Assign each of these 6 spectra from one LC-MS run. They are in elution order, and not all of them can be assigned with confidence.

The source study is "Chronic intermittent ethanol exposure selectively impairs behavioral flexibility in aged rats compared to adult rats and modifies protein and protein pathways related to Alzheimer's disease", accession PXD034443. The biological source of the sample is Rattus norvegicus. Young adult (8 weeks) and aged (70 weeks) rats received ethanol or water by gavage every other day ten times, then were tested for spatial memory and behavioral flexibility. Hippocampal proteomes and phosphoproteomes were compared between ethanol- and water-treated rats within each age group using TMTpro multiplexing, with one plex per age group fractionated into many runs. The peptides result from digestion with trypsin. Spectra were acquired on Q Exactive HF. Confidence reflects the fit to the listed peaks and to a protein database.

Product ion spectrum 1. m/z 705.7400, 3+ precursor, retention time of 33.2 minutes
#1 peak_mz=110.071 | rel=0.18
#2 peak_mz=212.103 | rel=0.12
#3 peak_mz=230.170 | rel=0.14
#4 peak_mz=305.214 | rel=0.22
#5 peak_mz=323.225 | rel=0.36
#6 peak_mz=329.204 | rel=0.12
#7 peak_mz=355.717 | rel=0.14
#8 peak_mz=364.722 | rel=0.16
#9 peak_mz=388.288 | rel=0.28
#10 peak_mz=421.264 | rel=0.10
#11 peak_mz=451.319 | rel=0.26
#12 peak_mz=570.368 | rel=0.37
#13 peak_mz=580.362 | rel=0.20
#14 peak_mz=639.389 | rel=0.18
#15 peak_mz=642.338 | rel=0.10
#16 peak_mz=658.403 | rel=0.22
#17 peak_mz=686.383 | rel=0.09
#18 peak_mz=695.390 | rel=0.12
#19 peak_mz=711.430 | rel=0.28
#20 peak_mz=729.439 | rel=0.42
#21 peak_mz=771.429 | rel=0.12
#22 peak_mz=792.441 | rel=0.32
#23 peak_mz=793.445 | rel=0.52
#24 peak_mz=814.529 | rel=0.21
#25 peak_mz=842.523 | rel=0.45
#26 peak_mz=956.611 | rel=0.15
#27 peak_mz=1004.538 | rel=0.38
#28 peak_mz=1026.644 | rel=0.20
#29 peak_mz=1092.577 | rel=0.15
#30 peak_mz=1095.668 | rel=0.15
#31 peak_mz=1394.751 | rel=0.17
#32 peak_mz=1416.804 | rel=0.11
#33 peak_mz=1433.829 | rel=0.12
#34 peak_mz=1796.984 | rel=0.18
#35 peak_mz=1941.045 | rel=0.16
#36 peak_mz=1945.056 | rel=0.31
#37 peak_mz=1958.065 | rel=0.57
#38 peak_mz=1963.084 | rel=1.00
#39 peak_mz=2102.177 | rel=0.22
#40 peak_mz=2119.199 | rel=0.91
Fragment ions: y1 (451.319) | y2 (580.362) | y3 (695.390) | y4 (792.441) | b2 (570.368) | b3^2+ (329.204) | b4^2+ (364.722) | b5^2+ (421.264) | b3-18 (639.389) | b4-18^2+ (355.717) | immonium H (110.071) | whole tag (305.214)
Peptide call: K[+304.2071]HSAILASPNPDEK[+304.2071] (tentative, 50%) / [+304.2071]-KHSAILASPNPDEK[+304.2071] (tentative, 45%)
The doubt is over which residue is modified.

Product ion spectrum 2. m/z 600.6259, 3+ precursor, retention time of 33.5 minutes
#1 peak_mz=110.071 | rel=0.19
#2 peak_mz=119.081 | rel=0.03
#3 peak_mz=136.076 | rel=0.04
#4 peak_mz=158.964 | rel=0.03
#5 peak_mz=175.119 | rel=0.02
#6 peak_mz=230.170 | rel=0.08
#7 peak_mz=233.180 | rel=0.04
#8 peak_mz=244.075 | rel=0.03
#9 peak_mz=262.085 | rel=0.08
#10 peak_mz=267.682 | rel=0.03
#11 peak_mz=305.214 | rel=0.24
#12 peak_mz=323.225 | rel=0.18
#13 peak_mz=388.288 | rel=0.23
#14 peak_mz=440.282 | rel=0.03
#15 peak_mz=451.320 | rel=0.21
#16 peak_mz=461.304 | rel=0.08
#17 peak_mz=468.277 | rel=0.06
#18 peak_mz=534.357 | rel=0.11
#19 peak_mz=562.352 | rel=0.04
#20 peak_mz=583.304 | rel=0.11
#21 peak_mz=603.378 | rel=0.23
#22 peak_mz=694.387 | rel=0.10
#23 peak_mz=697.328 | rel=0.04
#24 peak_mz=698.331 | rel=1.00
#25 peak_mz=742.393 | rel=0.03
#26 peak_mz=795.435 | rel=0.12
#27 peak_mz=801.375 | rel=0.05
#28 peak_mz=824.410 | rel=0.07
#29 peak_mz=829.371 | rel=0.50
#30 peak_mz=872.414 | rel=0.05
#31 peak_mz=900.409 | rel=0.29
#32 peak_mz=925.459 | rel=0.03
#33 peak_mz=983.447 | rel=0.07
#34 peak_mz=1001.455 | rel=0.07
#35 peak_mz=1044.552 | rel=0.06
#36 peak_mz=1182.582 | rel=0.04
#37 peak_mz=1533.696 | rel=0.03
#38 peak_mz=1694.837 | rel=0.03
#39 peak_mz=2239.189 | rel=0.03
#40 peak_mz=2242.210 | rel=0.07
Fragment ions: b1 (468.277) | b2 (583.304) | b3 (698.331) | b4 (829.371) | b5 (900.409) | a1 (440.282) | a4 (801.375) | a5 (872.414) | immonium Y (136.076) | whole tag (305.214)
Peptide call: [+304.2071]-YDDMAAC[+57.0215]MK[+304.2071]S (confident, 99%)

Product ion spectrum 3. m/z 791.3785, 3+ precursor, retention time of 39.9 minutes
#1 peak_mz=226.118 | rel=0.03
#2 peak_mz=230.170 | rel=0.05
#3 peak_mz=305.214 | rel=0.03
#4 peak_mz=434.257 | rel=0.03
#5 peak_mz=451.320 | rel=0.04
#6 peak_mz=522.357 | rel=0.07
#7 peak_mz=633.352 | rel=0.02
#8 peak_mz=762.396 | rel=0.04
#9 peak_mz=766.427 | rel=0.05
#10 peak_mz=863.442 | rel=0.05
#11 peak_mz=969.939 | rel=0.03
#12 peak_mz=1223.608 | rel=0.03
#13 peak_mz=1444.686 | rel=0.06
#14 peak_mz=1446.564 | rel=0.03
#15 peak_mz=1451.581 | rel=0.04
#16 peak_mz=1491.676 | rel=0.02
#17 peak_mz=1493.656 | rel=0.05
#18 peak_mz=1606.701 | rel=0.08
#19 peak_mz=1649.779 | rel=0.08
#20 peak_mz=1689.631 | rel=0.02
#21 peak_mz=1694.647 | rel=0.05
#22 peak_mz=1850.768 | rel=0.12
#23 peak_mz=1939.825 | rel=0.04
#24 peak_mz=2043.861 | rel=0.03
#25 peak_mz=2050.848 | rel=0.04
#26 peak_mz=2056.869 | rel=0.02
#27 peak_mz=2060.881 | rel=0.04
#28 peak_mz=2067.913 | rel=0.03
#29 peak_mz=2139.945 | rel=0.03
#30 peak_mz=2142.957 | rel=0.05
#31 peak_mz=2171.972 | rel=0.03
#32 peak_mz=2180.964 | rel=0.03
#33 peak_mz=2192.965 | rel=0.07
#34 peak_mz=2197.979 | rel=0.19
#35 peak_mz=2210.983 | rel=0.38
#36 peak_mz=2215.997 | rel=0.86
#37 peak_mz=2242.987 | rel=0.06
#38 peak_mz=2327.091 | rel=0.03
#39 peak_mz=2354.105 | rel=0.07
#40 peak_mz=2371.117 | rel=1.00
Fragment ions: y1 (451.320) | y2 (522.357) | y4 (766.427) | y12 (1649.779) | y15^2+ (969.939) | b1 (434.257) | b11 (1491.676) | b12 (1606.701) | b14 (1850.768) | y5-18 (863.442) | y10-17 (1444.686) | whole tag (305.214)
Peptide call: [+304.2071]-ESSDSTNTTIEDEDAK[+304.2071] plus a sodium ion in place of a proton (+21.982 Da), site not determined (tentative, 40%) / other (tentative, 60%)

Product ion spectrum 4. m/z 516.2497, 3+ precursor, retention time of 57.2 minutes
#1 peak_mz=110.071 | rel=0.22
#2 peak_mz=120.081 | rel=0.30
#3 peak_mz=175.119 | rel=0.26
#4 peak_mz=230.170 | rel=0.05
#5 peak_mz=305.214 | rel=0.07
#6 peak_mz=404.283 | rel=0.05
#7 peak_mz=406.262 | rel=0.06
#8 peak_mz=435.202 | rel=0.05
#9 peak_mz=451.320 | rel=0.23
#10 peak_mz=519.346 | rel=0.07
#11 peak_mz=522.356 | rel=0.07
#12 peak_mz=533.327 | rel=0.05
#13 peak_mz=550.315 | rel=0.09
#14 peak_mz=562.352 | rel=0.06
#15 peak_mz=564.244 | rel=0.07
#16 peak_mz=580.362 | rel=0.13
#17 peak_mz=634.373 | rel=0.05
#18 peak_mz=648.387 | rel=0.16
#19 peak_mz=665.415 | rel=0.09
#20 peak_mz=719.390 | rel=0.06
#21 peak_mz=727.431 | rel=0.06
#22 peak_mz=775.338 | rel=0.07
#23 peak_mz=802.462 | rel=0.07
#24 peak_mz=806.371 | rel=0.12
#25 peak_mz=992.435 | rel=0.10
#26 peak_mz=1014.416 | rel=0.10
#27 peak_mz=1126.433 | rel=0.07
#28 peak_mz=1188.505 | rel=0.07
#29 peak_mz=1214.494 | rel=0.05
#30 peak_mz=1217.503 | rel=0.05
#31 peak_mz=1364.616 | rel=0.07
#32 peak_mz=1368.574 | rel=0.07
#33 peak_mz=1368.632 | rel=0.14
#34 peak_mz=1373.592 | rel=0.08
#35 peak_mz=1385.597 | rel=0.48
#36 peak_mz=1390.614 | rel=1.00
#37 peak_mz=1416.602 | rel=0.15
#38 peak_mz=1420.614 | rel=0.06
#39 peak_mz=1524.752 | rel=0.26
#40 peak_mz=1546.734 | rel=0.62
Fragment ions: y1 (175.119) | y3 (435.202) | y4 (564.244) | y8 (1014.416) | b1 (404.283) | b2 (533.327) | b4 (719.390) | y9-17 (1126.433) | a3 (562.352) | p (1546.734) | whole tag (305.214)
Peptide call: [+304.2071]-VEGELEEMER + a sodium ion in place of a proton (+21.982 Da) (site open) (tentative, 40%) / other (tentative, 60%)

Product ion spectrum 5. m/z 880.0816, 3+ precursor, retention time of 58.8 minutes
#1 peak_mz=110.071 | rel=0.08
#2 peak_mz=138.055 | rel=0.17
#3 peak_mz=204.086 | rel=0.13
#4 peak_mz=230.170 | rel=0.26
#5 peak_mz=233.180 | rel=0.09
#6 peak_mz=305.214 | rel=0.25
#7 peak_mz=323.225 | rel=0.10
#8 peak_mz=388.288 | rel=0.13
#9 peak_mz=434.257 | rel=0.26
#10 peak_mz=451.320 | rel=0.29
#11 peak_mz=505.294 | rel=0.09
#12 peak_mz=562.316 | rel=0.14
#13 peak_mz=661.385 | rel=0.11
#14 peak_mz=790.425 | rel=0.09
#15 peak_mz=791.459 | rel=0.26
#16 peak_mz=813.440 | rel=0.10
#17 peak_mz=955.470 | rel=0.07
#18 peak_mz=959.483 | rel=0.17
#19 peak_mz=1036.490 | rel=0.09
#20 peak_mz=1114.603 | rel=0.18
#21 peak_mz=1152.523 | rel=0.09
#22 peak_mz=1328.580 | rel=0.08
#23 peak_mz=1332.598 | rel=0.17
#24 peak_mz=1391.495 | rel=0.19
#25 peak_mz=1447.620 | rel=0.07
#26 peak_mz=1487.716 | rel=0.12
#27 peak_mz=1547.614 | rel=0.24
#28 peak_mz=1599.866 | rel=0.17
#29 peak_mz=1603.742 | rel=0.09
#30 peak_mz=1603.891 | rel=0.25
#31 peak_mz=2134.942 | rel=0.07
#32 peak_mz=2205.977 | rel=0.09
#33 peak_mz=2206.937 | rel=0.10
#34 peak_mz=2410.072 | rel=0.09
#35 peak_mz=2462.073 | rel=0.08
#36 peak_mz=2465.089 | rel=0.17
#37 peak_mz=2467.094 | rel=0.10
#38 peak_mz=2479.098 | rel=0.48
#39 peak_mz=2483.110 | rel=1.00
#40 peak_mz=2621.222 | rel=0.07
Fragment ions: y1 (451.320) | y4 (791.459) | y10 (1487.716) | b1 (434.257) | b2 (505.294) | b3 (562.316) | b4 (661.385) | b5 (790.425) | b7 (1036.490) | whole tag (305.214)
Peptide call: [+304.2071]-EAGVEMDDEEDLSTPNEK[+304.2071], carrying a sodium ion in place of a proton (+21.982 Da) at an undetermined site (fairly confident, 90%)

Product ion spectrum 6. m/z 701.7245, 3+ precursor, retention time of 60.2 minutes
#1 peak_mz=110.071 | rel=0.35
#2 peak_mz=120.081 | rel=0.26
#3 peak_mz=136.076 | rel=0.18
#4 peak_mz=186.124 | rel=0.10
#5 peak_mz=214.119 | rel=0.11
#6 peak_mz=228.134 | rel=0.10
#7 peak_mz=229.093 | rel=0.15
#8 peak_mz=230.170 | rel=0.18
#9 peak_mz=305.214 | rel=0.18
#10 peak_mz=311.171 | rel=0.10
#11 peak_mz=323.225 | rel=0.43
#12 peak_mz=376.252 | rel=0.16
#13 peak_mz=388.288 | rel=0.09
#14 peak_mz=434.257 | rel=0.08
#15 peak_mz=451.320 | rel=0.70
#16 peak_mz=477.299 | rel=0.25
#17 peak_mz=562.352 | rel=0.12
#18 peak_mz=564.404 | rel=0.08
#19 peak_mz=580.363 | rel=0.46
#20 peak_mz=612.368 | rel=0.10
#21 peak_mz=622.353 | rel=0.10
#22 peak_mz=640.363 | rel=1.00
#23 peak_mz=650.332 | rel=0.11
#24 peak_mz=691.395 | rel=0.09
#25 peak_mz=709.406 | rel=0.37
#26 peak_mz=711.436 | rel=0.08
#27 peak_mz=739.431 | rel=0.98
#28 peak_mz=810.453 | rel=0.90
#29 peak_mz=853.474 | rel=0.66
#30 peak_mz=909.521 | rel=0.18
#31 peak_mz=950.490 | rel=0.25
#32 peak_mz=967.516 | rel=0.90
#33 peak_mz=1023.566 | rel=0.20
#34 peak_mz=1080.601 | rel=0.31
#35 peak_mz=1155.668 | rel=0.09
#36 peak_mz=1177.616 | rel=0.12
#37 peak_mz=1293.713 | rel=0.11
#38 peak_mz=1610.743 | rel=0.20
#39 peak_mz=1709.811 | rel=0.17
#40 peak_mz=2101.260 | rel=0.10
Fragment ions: y1 (451.320) | y2 (580.363) | y3 (709.406) | y4 (810.453) | y5 (909.521) | y6 (1023.566) | b1 (376.252) | b2 (477.299) | b3 (640.363) | b4 (739.431) | b5 (853.474) | b6 (967.516) | b7 (1080.601) | b9 (1293.713) | y2-18 (562.352) | y3-18 (691.395) | b3-18 (622.353) | b6-17 (950.490) | b8-17 (1177.616) | a3 (612.368) | a4 (711.436) | int. VN-28 (186.124) | int. VN (214.119) | int. NL (228.134) | int. NN (229.093) | immonium Y (136.076) | whole tag (305.214)
Peptide call: [+304.2071]-ATYVNNLNVTEEK[+304.2071] (confident, 99%)